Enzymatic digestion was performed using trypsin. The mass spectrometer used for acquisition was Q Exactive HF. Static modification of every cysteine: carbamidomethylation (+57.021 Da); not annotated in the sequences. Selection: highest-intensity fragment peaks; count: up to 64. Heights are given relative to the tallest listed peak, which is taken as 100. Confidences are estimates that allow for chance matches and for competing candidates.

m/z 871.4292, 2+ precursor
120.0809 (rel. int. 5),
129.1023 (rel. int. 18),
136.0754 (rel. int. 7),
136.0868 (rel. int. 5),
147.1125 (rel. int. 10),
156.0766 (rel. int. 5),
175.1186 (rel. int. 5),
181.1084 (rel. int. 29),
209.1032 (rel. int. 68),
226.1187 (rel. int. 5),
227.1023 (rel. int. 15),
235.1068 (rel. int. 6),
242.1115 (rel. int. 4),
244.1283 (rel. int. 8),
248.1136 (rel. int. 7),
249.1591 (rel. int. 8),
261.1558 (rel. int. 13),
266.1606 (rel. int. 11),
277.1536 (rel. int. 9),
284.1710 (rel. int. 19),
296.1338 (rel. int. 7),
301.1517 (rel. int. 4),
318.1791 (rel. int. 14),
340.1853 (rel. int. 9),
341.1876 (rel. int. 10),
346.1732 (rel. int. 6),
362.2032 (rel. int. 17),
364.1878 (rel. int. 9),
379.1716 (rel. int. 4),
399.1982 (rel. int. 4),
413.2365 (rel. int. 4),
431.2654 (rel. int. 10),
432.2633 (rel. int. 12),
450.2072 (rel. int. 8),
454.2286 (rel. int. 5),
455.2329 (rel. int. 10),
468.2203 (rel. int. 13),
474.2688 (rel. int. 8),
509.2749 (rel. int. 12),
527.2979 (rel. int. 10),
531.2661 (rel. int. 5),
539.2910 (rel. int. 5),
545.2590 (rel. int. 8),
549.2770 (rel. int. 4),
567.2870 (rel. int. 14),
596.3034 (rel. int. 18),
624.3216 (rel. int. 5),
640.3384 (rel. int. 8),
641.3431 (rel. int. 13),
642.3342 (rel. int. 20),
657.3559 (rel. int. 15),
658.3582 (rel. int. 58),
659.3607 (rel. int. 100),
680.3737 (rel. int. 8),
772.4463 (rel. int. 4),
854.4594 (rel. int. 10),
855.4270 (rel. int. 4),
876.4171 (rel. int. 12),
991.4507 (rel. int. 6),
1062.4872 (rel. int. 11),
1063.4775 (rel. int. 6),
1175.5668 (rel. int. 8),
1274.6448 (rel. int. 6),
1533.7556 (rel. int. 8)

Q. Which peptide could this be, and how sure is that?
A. HASTAVIADSFDKDHK
Estimated confidence: secure

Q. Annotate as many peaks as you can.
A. [(147.1125, "y1"), (284.1710, "y2"), (399.1982, "y3"), (527.2979, "y4"), (876.4171, "y7"), (991.4507, "y8"), (1062.4872, "y9"), (1175.5668, "y10"), (1274.6448, "y11"), (1533.7556, "y14"), (209.1032, "b2"), (296.1338, "b3"), (468.2203, "b5"), (567.2870, "b6"), (680.3737, "b7"), (129.1023, "y1-H2O"), (266.1606, "y2-H2O"), (379.1716, "b4-H2O"), (450.2072, "b5-H2O"), (549.2770, "b6-H2O"), (181.1084, "a2"), (539.2910, "a6"), (120.0809, "Imm-F")]